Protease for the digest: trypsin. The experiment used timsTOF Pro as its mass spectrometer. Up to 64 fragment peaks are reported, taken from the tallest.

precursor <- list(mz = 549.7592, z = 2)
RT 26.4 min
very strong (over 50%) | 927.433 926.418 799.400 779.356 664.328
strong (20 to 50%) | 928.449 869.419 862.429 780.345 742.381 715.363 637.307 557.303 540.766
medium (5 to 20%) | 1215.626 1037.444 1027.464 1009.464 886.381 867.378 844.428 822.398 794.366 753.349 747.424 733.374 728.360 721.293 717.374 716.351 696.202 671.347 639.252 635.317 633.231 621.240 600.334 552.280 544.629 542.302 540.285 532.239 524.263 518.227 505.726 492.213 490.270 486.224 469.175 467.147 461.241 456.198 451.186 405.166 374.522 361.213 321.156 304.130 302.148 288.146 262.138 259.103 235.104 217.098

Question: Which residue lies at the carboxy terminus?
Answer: Residue: lysine (K).

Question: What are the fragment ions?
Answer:
ion	m/z
y2	262.138
y3	361.213
y6	664.328
y7	779.356
y8	926.418
y9	1027.464
b5	492.213
b6	639.252
y6-CH4SO	600.334
y7-CH4SO	715.363
y8-CH4SO	862.429
y9-H2O	1009.464
y9-NH3++	505.726
b3-H2O	302.148
b6-H2O	621.240
internal GM[+15.9949]V	304.130

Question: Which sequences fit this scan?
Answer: ATFDGM[+15.9949]VVDK [secure]